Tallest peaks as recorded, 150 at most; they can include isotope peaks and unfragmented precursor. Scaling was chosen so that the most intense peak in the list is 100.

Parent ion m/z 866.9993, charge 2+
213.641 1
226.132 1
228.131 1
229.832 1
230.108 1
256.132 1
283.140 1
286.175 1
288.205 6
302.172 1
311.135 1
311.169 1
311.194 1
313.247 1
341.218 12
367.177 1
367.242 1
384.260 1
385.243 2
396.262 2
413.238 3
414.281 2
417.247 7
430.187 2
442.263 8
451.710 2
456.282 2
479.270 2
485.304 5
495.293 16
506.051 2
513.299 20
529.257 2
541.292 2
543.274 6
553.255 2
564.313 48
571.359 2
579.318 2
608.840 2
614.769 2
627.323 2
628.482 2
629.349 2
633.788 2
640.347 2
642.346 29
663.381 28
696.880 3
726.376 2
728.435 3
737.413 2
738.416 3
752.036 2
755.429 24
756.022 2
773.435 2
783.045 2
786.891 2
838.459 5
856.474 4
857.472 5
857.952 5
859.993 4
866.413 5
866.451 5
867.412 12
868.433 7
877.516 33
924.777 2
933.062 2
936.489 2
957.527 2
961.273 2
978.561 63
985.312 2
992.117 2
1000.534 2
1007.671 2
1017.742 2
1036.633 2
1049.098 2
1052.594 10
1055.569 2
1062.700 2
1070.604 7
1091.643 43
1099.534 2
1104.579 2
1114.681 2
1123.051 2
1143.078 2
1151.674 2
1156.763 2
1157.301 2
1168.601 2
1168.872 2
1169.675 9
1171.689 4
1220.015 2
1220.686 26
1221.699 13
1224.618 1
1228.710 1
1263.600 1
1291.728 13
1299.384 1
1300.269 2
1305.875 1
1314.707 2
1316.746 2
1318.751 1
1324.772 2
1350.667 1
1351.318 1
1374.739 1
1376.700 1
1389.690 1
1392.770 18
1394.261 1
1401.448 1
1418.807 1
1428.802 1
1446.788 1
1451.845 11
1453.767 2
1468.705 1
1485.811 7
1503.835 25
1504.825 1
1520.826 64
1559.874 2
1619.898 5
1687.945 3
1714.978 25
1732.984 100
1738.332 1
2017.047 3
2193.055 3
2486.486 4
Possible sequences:
1) LVQTAELTK(hib)VFEIR (90%)
Modifications: hydroxyisobutyrylation on K9; Monoisotopic mass: 1731.9771 Da; Mass error: +4.0 ppm; Precursor neutral mass: 1731.984 Da
Marked peaks: 1732.984 = parent; 1520.826 = y12; 978.561 = y7; 564.313 = y4; 1091.643 = y8; 877.516 = y6; 642.346 = b6; 663.381 = y5; 1220.686 = y9; 755.429 = b7; 513.299 = b5; 1392.770 = y11; 495.293 = b5-H2O; 1291.728 = y10; 1221.699 = y9 isotope; 341.218 = b3; 1052.594 = b9-H2O; 1169.675 = b10; 442.263 = b4; 417.247 = y3; 1070.604 = b9; 288.205 = y2; 1619.898 = y13; 485.304 = a5; 838.459 = b8-H2O; 856.474 = b8; 696.880 = y11++; 1316.746 = b11; 737.413 = b7-H2O; 1151.674 = b10-H2O

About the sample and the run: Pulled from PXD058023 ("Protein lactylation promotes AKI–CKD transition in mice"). The analysed material came from Mus musculus. Recorded for this sample: material: kidney. Protein cleavage by trypsin. Mass spectrometer: timsTOF Pro. Fragment peaks have been charge-reduced to 1+ wherever their charge could be determined.